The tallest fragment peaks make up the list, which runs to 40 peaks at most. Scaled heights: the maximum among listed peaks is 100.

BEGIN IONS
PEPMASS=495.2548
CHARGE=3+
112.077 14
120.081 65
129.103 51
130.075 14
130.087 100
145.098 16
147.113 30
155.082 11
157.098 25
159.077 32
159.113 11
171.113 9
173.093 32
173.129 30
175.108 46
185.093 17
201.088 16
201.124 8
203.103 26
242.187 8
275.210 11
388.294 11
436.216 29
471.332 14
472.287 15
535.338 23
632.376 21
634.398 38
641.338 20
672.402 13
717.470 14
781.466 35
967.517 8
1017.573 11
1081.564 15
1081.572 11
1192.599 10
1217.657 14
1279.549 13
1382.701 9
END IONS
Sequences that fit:
- TTAENE(cam)FVM(ox)LKK (0.75)
Neutral mass: 1482.743 Da
Fragment annotation:
m/z 120.081: Imm-F
m/z 129.103: y1-18
m/z 130.087: y1-17
m/z 145.098: int(TA-28)
m/z 147.113: y1
m/z 155.082: int(TA-18)
m/z 173.093: int(TA)
m/z 175.108: a2
m/z 185.093: b2-18
m/z 201.088: int(AE)
m/z 203.103: b2
m/z 242.187: int(LK)
m/z 275.210: y2
m/z 388.294: y3
m/z 471.332: y4-64
m/z 634.398: y5
m/z 641.338: y10(2+)
m/z 717.470: y6-64
m/z 781.466: y6
m/z 1017.573: y8-64
m/z 1081.572: y8
m/z 1192.599: y9-18
m/z 1217.657: y10-64
m/z 1382.701: y11

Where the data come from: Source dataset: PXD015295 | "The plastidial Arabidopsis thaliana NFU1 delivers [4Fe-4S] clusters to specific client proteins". organism=Arabidopsis thaliana. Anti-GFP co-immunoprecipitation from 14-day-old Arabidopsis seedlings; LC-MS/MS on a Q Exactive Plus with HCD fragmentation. Recorded for this sample: material: seedlings; time: 14 days; extract: anti-GFP co-immunoprecipitate. Enzymatic digestion was performed using trypsin. Fragment peaks have been charge-reduced to 1+ wherever their charge could be determined.